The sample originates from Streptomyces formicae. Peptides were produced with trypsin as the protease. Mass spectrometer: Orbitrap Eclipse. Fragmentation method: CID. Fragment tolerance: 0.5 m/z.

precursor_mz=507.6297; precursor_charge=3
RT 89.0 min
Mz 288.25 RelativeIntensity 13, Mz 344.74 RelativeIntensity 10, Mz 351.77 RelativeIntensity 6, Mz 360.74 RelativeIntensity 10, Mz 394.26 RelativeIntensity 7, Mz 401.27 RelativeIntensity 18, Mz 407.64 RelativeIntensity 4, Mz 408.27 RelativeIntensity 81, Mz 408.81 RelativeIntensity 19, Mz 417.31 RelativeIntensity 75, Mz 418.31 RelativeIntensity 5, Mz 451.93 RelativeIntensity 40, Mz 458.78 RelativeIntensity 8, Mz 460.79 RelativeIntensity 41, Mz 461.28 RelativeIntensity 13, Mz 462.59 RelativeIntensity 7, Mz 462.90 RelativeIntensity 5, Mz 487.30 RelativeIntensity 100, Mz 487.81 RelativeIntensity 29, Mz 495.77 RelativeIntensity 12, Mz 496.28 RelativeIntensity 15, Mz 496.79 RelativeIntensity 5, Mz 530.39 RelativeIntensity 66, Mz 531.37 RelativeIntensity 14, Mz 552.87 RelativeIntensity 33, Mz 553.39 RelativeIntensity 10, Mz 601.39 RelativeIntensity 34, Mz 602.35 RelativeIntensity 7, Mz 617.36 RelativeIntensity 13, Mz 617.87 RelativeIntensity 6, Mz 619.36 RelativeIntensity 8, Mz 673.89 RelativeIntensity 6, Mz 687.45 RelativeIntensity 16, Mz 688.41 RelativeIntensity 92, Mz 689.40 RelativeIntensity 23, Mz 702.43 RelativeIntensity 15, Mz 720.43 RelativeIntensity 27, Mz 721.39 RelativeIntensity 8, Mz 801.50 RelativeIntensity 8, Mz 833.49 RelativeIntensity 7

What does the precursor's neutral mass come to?
Using (m/z − 1.00728) × 3, the mass is 1519.867 Da.

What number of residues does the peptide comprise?
The peptide has 11 residues.

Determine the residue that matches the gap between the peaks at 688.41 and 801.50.
Taking the difference yields 113.09, in agreement with leucine or isoleucine (L/I), residue mass 113.08.

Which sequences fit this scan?
(tmtpro)-AGWTISALELR, 0.99

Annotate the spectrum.
mz,ion
288.25,y2
344.74,y6++
360.74,b4++
401.27,y7++
408.27,b5-H2O++
417.31,y3
418.31,y3 isotope
451.93,y8++
460.79,b6++
487.30,b7-H2O++
496.28,b7++
530.39,y4
531.37,y4 isotope
552.87,b8++
601.39,y5
602.35,y5 isotope
617.36,b9++
619.36,b3
673.89,b10++
688.41,y6
689.40,y6 isotope
702.43,b4-H2O
720.43,b4
721.39,b4 isotope
801.50,y7
833.49,b5

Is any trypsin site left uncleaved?
No.

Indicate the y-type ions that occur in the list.
y2, y3, y4, y5, y6, y7 and y8.